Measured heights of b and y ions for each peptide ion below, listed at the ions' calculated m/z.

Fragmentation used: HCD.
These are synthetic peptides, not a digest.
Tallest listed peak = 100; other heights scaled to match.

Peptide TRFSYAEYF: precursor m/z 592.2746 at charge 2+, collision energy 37
166.086	38	y1+
258.156	5	b2+
329.150	16	y2+
492.257	5	b4+
655.320	15	b5+
726.357	30	b6+
855.400	100	b7+
1018.463	7	b8+

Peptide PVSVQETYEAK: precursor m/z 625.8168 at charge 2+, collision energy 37
147.113	44	y1+
197.128	100	b2+
218.150	73	y2+
284.160	73	b3+
347.193	28	y3+
383.229	11	b4+
510.256	46	y4+
511.287	10	b5+
611.304	48	y5+
640.330	3	b6+
740.346	33	y6+
741.378	5	b7+
868.405	32	y7+
967.473	16	y8+
1054.505	83	y9+
1153.573	21	y10+

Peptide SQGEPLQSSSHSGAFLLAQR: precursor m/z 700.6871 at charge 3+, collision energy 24
175.119	1	y1+
216.098	40	b2+
273.119	9	b3+
374.215	3	y3+
402.162	18	b4+
487.299	3	y4+
600.383	2	y5+
612.299	1	b6+
637.336	2	y12++
680.852	6	y13++
744.881	5	y14++
747.451	2	y6+
801.423	2	y15++
849.950	100	y16++
875.510	3	y8+
914.471	5	y17++
942.982	79	y18++
962.542	3	y9+
1360.697	1	y13+

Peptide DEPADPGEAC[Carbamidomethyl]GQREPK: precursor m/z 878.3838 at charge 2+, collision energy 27
244.166	5	y2+
342.130	2	b3+
528.194	3	b5+
614.791	100	y11++
672.304	4	y12++
714.389	1	y6+
756.349	41	y14++
811.310	1	b8+
820.870	15	y15++
874.420	2	y7+
945.457	2	y8+
1228.574	23	y11+
1343.601	2	y12+
1414.638	1	y13+
1512.602	4	b14+

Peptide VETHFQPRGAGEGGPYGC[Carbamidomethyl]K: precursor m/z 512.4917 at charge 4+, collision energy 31
147.113	15	y1+
229.118	17	b2+
307.143	19	y2+
312.644	98	y5++
341.155	9	y6++
364.165	69	y3+
394.200	1	b11+++
437.214	10	b12+++
456.221	6	b13+++
467.225	12	b4+
527.228	100	y4+
562.286	5	b10++
573.267	16	y16+++
590.797	26	b11++
606.950	11	y17+++
614.293	10	b5+
624.281	49	y5+
634.285	5	b18+++
649.964	10	y18+++
653.304	16	y13++
655.318	42	b12++
681.302	8	y6+
683.829	41	b13++
712.339	89	b14++
717.333	9	y14++
738.324	10	y7+
742.352	12	b6+
790.867	25	y15++

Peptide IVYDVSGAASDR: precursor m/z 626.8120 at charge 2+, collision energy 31
175.119	8	y1+
213.160	55	b2+
290.146	2	y2+
332.156	3	y7++
376.223	4	b3+
377.178	4	y3+
448.215	8	y4+
491.250	18	b4+
519.252	6	y5+
520.736	3	y10++
576.274	32	y6+
590.318	4	b5+
663.306	80	y7+
677.350	1	b6+
762.374	31	y8+
877.401	33	y9+
1040.464	100	y10+
1139.533	9	y11+

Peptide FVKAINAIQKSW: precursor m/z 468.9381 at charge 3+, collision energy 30
205.097	33	y1+
247.144	23	b2+
274.645	3	y4++
280.184	2	b5++
292.129	30	y2+
331.187	15	y5++
337.205	19	b6++
366.706	1	y6++
372.724	14	b7++
375.239	6	b3+
420.224	54	y3+
429.266	1	b8++
446.276	26	b4+
548.283	100	y4+
559.360	19	b5+
579.835	20	y10++
629.369	7	y11++
661.367	28	y5+
673.403	26	b6+
732.404	10	y6+
744.440	59	b7+
846.447	4	y7+
1030.568	2	y9+